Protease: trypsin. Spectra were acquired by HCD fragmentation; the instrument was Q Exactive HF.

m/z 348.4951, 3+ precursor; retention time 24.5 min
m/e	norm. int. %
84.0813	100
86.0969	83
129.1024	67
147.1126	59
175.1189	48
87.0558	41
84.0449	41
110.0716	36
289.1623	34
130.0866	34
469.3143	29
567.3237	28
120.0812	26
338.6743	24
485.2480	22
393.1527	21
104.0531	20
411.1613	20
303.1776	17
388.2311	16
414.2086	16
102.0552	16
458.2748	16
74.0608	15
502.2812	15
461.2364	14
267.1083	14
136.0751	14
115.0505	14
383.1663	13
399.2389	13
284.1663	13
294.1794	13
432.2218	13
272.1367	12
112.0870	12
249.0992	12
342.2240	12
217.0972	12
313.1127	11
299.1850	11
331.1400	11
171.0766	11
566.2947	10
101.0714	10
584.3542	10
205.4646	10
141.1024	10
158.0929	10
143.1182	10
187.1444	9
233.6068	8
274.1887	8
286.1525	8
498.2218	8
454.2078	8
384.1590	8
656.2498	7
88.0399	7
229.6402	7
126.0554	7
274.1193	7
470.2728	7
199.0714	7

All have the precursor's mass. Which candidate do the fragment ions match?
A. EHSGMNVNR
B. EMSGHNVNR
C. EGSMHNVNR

Best fit: A

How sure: secure, 99%
Fragment annotation:
84.0449: E-H2O immonium
87.0558: N immonium
102.0552: a1
104.0531: M immonium
110.0716: H immonium
112.0870: R-NH3 immonium
158.0929: y1-NH3
175.1189: y1
249.0992: b2-H2O
267.1083: b2
272.1367: y2-NH3
289.1623: y2
383.1663: a4
388.2311: y3
393.1527: b4-H2O
411.1613: b4
485.2480: y4-NH3
502.2812: y4
656.2498: b6